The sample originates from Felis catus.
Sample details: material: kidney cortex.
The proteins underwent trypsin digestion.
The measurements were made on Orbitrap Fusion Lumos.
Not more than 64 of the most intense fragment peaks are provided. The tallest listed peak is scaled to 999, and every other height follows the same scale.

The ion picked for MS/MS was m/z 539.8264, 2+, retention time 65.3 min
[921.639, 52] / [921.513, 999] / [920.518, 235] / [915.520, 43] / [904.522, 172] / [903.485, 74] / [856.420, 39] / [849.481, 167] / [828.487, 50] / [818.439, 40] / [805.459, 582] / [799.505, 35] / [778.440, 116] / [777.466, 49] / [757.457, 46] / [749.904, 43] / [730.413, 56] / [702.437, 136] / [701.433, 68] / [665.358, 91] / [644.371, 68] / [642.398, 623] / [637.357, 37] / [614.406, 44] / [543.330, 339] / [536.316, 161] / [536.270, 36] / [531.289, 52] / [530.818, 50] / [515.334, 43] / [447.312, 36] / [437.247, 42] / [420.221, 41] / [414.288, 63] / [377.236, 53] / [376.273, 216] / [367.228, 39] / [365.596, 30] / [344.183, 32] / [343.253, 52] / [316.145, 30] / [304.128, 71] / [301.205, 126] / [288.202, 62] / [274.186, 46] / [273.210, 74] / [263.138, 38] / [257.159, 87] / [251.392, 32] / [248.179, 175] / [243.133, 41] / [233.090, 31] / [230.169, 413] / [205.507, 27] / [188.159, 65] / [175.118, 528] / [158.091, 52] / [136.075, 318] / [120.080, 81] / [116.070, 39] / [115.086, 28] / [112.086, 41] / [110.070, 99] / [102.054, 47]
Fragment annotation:
mz,ion
175.12,y1 +R
274.19,y2 +V
437.25,y3 +Y
536.32,y4 +V
665.36,y5 +E
778.44,y6 +L
301.21,b1 +[TMT6plex]-A
414.29,b2 +L
543.33,b3 +E
642.40,b4 +V
805.46,b5 +Y
904.52,b6 +V
158.09,y1-NH3
257.16,y2-NH3
420.22,y3-NH3
273.21,a1
515.33,a3
614.41,a4
777.47,a5
530.82,prec-H2O++
243.13,int. LE
263.14,int. VY
102.05,immonium E
112.09,immonium R-NH3
136.08,immonium Y
230.17,cleaved tag
Suggested sequence: [TMT6plex]-ALEVYVR
Match confidence: secure
Mods: a TMT 6/10/11-plex tag on the N-terminus
Molecular formula: C47[13C]4H84N11[15N]O13
Precursor mass error: -0.3 ppm
Intensity explained: 55%
Cleavages seen: 6 of 6
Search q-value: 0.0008
Protein: Acetyl-CoA carboxylase 1 (ACACA, A0ABI8ACI9)
Species: Felis catus